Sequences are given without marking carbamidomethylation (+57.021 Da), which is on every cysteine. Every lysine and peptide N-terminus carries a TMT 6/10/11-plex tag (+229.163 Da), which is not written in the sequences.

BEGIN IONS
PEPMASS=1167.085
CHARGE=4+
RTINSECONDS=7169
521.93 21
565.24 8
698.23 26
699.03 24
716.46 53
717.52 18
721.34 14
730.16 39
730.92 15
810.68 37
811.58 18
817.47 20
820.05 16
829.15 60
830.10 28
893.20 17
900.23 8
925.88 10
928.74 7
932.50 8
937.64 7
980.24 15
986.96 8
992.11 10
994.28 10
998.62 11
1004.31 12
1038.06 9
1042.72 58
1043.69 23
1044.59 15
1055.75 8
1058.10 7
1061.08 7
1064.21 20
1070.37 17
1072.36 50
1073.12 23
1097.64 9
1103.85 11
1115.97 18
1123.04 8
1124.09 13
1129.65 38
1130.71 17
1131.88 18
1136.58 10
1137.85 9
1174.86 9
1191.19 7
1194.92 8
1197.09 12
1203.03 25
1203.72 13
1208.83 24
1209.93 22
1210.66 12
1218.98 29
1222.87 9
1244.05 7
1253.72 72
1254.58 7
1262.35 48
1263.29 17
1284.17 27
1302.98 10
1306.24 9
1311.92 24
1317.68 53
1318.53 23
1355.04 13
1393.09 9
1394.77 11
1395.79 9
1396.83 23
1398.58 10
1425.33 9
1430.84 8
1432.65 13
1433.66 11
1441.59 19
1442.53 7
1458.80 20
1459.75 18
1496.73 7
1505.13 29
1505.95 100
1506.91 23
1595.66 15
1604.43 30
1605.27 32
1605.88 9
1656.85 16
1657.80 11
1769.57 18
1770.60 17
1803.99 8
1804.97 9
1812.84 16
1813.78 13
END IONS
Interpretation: IHLLPDLLQQSHSSSTSSTSSSPSSSQPTPTMSPQTPQDK
How sure: 90%
PTMs: only the fixed ones
Molecular formula: C191[13C]8H324N52[15N]2O72S
Matched intensity: 36%
Protein: Isoform 6 of Mitogen-activated protein kinase kinase kinase kinase 4 (MAP4K4, O95819-6)
Location: 829-868
Neutral mass: 4664.311 Da
Order not shown by the fragments: I1-S14, S15-T16, S17-S21, P23-S24, P28-T29, P30-M32, P34-Q35, P37-K40
Fragment ions: 716.46 y4+ | 817.47 y5+ | 1042.72 y7+ | 521.93 y7++ | 1129.65 y8+ | 1458.80 y11+ | 730.16 y11++ | 1656.85 y13+ | 829.15 y13++ | 893.20 y14++ | 980.24 y16++ | 1072.36 y18++ | 900.23 b14++ | 994.28 b16++ | 1218.98 b21++ | 1262.35 b22++ | 1604.43 b29++ | 1317.68 b36+++ | 1131.88 b19++ or y31+++ | 717.52 y4+ isotope | 1043.69 y7+ isotope | 1130.71 y8+ isotope | 1459.75 y11+ isotope | 1657.80 y13+ isotope

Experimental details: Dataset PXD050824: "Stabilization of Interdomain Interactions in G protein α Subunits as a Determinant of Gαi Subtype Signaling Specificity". Organism(s): Homo sapiens. The digestion used trypsin. Peptides were fragmented with CID and the spectra were recorded on Orbitrap Fusion. MS2 resolution: low (0.5 m/z tolerance).